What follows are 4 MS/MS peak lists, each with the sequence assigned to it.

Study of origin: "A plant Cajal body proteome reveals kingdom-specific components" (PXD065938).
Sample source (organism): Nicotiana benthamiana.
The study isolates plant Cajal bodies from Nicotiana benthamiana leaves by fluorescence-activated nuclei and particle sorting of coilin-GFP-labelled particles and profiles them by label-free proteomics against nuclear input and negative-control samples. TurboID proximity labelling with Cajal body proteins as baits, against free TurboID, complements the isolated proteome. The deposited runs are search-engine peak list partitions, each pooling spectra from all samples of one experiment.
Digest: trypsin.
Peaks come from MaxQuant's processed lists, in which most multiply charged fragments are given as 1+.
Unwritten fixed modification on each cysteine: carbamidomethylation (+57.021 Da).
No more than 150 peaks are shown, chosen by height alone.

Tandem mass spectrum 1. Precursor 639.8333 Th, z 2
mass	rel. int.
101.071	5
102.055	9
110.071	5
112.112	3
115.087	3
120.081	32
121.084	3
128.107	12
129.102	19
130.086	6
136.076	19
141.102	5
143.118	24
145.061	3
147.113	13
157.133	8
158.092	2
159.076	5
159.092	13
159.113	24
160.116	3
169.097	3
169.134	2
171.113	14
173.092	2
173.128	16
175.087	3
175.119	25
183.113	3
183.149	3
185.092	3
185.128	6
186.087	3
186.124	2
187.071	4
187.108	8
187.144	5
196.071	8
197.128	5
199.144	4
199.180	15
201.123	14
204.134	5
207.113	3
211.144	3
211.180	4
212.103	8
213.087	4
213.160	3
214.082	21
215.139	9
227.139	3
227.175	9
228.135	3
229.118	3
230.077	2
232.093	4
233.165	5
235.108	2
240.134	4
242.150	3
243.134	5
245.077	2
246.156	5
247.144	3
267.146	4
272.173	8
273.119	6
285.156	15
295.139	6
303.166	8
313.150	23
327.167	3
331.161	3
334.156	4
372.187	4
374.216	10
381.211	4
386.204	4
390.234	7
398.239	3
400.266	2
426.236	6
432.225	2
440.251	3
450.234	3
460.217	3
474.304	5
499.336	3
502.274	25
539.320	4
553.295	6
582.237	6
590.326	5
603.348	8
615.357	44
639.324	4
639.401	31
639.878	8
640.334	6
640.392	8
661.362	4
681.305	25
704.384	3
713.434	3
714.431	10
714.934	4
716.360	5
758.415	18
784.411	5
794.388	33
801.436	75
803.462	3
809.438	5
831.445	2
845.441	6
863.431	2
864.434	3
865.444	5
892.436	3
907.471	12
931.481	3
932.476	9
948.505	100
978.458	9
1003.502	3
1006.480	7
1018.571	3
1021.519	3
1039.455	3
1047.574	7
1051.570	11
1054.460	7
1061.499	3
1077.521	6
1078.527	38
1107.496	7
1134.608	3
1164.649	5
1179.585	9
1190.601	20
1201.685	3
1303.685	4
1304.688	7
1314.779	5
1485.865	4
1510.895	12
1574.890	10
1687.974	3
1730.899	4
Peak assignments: y1 at 175.119; y2 at 246.156; y3 at 374.216; y4 at 502.274; y5 at 615.357; y6 at 801.436; y7 at 948.505; y8 at 1047.574; y9 at 1134.608; b2 at 145.061; b3 at 232.093; b4 at 331.161; y1-NH3 at 158.092; y6-NH3 at 784.411; y7-NH3 at 931.481; b3-H2O at 214.082; b4-H2O at 313.150; b5-H2O at 460.217; a4 at 303.166; imm(Q) at 101.071; imm(F) at 120.081; imm(W) at 159.092; imm(F)+i at 121.084
What it could be: {"GSSVFWLQQAR": "high, 99%"}
Bond coverage: 9 of 10 | Order not fixed by the main ion series: G1-S2

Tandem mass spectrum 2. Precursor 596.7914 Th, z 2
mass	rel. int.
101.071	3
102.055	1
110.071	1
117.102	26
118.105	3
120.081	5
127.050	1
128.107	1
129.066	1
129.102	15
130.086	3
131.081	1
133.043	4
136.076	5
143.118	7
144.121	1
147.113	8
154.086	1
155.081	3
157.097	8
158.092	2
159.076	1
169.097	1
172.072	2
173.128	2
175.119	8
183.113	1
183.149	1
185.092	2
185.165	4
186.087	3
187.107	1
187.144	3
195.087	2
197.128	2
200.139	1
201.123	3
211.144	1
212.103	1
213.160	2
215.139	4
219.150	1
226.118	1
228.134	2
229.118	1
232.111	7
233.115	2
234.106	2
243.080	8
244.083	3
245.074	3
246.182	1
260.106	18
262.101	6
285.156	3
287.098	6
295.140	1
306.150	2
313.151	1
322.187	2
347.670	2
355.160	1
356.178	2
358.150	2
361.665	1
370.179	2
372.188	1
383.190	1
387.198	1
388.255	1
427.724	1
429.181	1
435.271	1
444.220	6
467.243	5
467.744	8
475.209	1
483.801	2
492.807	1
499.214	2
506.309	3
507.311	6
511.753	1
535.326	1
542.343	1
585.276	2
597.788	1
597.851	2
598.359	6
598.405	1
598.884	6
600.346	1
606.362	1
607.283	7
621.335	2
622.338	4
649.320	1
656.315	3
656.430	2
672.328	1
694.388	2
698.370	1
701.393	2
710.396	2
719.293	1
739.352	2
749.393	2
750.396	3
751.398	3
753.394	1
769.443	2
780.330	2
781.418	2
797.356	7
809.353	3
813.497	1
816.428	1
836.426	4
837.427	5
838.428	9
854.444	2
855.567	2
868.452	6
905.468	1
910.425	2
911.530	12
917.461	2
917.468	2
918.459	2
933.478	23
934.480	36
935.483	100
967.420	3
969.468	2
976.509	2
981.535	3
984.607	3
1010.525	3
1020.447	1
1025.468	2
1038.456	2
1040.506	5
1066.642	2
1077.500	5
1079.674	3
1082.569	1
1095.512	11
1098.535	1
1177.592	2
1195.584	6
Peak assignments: y1 at 175.119; y2 at 322.187; y3 at 435.271; y4 at 506.309; y5 at 621.335; y6 at 749.393; y7 at 836.426; y8 at 933.478; y8²⁺ at 467.243; b2 at 260.106; y1-NH3 at 158.092; a2 at 232.111; imm(Q) at 101.071; imm(F) at 120.081; imm(C(cam)) at 133.043; a2+i at 233.115
What it could be: {"VCPSQDALFR": "fairly high, 90%"}
Bond coverage: 8 of 9 | Order not fixed by the main ion series: V1-C2

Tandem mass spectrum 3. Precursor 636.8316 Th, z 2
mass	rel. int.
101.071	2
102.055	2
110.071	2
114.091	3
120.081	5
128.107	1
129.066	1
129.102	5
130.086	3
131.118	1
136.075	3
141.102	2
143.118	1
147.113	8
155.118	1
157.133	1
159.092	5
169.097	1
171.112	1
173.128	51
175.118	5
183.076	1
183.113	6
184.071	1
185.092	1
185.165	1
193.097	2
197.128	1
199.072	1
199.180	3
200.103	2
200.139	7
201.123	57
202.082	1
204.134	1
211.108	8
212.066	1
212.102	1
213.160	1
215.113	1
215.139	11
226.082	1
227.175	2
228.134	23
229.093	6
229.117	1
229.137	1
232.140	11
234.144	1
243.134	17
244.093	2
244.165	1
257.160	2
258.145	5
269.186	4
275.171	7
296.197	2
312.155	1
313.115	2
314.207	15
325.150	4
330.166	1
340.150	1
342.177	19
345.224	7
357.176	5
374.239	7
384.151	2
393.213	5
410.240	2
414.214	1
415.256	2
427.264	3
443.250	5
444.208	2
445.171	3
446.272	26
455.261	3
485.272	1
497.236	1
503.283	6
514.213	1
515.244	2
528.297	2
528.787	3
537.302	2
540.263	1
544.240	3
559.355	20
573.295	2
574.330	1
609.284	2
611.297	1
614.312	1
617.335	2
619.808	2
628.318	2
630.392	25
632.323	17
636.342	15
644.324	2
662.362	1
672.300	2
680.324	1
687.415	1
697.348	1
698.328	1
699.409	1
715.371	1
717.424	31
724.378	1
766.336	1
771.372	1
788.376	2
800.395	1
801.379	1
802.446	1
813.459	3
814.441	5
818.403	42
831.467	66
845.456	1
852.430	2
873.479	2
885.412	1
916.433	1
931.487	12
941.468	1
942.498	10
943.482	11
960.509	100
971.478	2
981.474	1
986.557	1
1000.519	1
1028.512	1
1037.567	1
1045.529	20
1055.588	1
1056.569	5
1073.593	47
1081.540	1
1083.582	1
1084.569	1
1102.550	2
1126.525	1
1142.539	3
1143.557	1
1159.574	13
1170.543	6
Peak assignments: y1 at 147.113; y2 at 275.171; y3 at 374.239; y4 at 503.283; y5 at 632.323; y6 at 818.403; y7 at 931.487; y8 at 1045.529; y9 at 1159.574; b2 at 228.134; b3 at 342.177; b4 at 455.261; y1-H2O at 129.102; y1-NH3 at 130.086; y2-H2O at 257.160; y2-NH3 at 258.145; y4-H2O at 485.272; y5-H2O at 614.312; y6-H2O at 800.395; y6-NH3 at 801.379; y8-NH3 at 1028.512; y9-NH3 at 1142.539; b2-NH3 at 211.108; b3-NH3 at 325.150; b8-NH3 at 981.474; a2 at 200.139; a4 at 427.264; precursor-NH3²⁺ at 628.318; internal EVQ at 357.176; internal NLW at 414.214; internal WEE at 445.171; internal WEEV at 544.240; imm(Q) at 101.071; imm(E) at 102.055; imm(W) at 159.092; b2+i at 229.137
What it could be: {"INNLWEEVQK": "high, 99%"}
Bond coverage: 9 of 9 | Order not fixed by the main ion series: none

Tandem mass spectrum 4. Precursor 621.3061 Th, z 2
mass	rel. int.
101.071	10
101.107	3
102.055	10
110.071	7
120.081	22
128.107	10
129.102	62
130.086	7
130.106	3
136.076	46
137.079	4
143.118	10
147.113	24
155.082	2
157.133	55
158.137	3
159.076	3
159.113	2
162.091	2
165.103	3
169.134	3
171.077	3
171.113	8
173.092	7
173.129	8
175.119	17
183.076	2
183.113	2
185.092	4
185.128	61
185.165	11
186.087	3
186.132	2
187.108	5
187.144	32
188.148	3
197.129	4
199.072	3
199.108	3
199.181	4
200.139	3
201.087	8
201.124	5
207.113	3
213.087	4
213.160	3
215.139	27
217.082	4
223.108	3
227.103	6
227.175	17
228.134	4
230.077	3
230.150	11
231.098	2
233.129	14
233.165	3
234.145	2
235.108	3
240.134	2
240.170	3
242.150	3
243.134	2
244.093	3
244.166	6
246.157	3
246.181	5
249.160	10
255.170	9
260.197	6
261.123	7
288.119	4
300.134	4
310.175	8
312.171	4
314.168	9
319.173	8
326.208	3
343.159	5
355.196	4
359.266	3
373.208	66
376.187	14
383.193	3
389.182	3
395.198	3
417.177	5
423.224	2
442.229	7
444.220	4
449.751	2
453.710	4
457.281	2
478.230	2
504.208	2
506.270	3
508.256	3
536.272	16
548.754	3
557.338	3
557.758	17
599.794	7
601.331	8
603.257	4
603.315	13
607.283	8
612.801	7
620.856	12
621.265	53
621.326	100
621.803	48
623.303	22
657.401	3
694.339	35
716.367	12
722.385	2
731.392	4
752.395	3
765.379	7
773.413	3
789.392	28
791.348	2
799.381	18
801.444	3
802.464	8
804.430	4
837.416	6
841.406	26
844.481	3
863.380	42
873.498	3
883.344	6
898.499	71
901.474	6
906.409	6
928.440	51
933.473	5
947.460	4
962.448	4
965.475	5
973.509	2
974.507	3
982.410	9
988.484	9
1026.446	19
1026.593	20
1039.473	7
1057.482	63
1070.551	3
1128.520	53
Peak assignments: y1 at 147.113; y3 at 373.208; y4 at 536.272; y5 at 623.303; y6 at 694.339; y7 at 841.406; y8 at 928.440; y9 at 1057.482; y10 at 1128.520; b2 at 185.128; b3 at 314.168; y1-H2O at 129.102; y1-NH3 at 130.086; y3-H2O at 355.196; y9-H2O at 1039.473; b4-H2O at 383.193; a2 at 157.133; internal AS at 159.076; internal AE-CO at 173.092; internal AE-H2O at 183.076; internal ES-H2O at 199.072; internal PE-CO at 199.108; internal AE at 201.087; internal SF-CO at 207.113; internal ES at 217.082; internal PE at 227.103; internal YP-CO at 233.129; internal SF at 235.108; internal YP at 261.123; internal AES at 288.119; imm(K) at 101.107; imm(E) at 102.055; imm(F) at 120.081; imm(Y) at 136.076; y1-H2O+i at 130.106; imm(Y)+i at 137.079; a2+i at 158.137; b2+i at 186.132
What it could be: {"IAESFASYPEK": "high, 99%"}
Bond coverage: 9 of 10 | Order not fixed by the main ion series: P9-E10